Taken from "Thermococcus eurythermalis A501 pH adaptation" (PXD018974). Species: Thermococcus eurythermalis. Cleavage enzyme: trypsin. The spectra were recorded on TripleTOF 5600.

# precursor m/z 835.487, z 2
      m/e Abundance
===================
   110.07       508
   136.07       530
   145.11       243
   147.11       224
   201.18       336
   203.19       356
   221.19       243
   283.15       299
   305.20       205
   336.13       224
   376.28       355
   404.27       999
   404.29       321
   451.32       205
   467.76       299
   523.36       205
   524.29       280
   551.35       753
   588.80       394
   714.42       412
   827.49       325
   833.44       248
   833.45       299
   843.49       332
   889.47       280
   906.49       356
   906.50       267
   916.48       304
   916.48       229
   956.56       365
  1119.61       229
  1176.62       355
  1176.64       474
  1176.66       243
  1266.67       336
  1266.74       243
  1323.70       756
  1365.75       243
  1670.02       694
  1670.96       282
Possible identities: {"[iTRAQ8plex]-VFYLGTFSK[iTRAQ8plex]": 0.99}
Mods: an iTRAQ 8-plex tag on the N-terminus and an iTRAQ 8-plex tag on K9 | Calculated monoisotopic mass: 1668.9701 Da | Cleavages seen: 5 of 8 | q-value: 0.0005
Peaks accounted for: imm. Y (136.07), a1 (376.28), b1 (404.27), y1 (451.32), a2 (523.36), b2 (551.35), b3 (714.42), b4 (827.49), y5 (843.49), y6 (956.56), y7 (1119.61), y8 (1266.67)